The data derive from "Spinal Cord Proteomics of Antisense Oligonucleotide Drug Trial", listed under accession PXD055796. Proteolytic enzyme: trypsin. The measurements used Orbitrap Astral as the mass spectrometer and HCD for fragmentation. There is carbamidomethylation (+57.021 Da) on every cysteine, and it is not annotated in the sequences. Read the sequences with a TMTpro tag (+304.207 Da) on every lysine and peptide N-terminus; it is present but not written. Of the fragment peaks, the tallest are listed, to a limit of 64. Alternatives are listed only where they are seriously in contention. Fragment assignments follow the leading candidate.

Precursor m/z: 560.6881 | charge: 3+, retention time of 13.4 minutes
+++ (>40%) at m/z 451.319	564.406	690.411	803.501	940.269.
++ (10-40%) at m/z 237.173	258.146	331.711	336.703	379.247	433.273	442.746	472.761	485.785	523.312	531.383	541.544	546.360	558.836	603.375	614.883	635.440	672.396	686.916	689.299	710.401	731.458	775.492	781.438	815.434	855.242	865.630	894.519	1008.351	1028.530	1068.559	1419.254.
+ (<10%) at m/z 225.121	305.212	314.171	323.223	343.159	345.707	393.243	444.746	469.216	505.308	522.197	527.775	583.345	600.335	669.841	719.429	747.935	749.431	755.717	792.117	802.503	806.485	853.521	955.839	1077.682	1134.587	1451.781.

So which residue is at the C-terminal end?
Lysine (K)

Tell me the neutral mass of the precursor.
The expression (m/z − 1.00728) × 3 evaluates to 1679.042 Da.

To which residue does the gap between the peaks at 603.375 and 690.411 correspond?
That is a gap of 87.036, so it matches serine (S) (residue mass 87.032).

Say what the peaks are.
  451.319 y1
  564.406 y2
  635.440 y3
  1077.682 y7
  433.273 b1
  546.360 b2
  603.375 b3
  690.411 b4
  803.501 b5
  672.396 b4-H2O
  258.146 LGS internal
  314.171 IEA internal
  305.212 cleaved tag

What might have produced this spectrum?
QLGSLIEALK
Probability correct: 99%
Could also be: -

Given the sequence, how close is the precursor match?
Error in ppm: -3.2 (calculated m/z 560.6899).